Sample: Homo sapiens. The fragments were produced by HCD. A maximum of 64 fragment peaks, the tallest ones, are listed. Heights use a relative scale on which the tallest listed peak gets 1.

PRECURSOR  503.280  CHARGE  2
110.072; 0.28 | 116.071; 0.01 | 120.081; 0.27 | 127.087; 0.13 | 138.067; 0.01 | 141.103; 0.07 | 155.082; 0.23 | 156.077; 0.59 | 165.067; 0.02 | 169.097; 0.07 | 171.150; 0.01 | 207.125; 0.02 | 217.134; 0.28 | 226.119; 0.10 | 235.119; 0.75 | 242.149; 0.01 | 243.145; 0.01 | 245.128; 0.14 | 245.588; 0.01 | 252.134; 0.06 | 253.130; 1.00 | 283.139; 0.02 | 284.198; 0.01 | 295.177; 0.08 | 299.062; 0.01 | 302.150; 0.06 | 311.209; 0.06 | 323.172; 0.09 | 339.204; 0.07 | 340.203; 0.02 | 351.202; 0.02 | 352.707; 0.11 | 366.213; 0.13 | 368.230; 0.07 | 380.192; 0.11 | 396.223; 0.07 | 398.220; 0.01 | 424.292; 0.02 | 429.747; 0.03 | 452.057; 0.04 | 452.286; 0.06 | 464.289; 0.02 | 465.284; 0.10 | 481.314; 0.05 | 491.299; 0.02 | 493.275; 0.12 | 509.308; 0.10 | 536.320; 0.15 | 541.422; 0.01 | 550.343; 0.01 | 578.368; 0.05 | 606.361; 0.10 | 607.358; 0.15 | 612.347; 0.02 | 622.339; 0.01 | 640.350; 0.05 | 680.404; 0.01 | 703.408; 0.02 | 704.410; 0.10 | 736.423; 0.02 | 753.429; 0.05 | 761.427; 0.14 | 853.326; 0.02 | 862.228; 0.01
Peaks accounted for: 110.07 -> immonium H, 120.08 -> immonium F, 127.09 -> PG-CO internal, 138.07 -> y1-H2O, 141.10 -> PA-CO internal, 155.08 -> PG internal, 156.08 -> y1, 169.10 -> PA internal, 217.13 -> a2, 226.12 -> GPA internal, 235.12 -> y2-H2O, 242.15 -> AGI internal, 245.13 -> b2, 252.13 -> PGP internal, 253.13 -> y2, 283.14 -> GPAG internal, 284.20 -> GIL internal, 302.15 -> b3, 323.17 -> PGPA internal, 339.20 -> PAGI internal, 352.71 -> y7^2, 366.21 -> y3, 380.19 -> PGPAG internal, 429.75 -> y9^2, 452.29 -> PAGIL internal, 493.28 -> PGPAGI internal, 536.32 -> y5, 607.36 -> y6, 612.35 -> a7, 622.34 -> b7-H2O, 640.35 -> b7, 704.41 -> y7, 753.43 -> b8, 761.43 -> y8
First choice: FPGPAGILPH 0.99
Chemical formula: C49H72N12O11 | Theoretical neutral mass: 1004.5444 Da | Bonds covered: 8 of 9 | Protein's organism: Homo sapiens | Observed mass: 1004.545 Da | Residues whose order the peaks leave open: G6-I7